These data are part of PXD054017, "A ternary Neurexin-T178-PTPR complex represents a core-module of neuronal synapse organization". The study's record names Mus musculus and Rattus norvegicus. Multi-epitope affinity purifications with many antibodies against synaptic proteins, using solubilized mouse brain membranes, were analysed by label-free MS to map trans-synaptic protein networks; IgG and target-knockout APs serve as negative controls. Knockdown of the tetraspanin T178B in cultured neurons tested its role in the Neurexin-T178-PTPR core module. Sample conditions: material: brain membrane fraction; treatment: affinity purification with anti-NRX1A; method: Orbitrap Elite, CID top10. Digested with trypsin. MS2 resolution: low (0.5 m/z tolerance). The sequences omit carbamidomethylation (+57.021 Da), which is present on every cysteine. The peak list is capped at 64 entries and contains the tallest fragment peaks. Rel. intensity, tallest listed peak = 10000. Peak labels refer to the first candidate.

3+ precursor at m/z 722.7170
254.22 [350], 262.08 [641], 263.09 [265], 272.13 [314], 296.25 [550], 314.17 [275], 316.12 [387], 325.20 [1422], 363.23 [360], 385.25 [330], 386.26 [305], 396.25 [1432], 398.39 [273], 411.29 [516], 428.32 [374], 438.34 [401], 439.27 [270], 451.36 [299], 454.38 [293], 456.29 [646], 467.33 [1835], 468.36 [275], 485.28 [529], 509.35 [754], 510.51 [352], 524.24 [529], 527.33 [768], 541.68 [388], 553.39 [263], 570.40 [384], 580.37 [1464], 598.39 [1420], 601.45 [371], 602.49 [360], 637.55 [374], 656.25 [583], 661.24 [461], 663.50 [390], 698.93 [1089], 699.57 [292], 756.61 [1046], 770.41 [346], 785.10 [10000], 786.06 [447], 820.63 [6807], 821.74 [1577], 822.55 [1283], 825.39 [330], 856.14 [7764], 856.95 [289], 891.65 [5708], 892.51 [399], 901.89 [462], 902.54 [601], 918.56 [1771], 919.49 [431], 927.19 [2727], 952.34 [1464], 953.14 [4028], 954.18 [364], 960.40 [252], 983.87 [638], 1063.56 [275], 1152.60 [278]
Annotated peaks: b(3)-H2O = 296.25, b(3) = 314.17, b(4) = 385.25, y(8)++ = 411.29, b(5)-H2O = 438.34, b(5) = 456.29, b(6)-H2O = 509.35, b(6) = 527.33, b(7)-H2O = 580.37, b(7) = 598.39, y(13)++ = 698.93, y(14)++ = 756.61, b(9) = 770.41, y(15)++ = 785.10, y(16)++ = 820.63, y(17)++ = 856.14, y(18)++ = 891.65, y(9) = 918.56, y(9) isotope = 919.49, y(19)++ = 927.19, y(10)-H2O = 1063.56, y(11) = 1152.60
Proposed peptides:
* LSLAAAAGDPFAYPGAGGLYKR, probability 99%
PTMs: none
Calculated mass: 2165.1269 Da
Matched intensity: 63%
Bonds covered: 10 of 21
Neutral mass: 2165.129 Da
Order not fixed by the main ion series: L1-L3, P10-F11, A12-Y13, G15-R22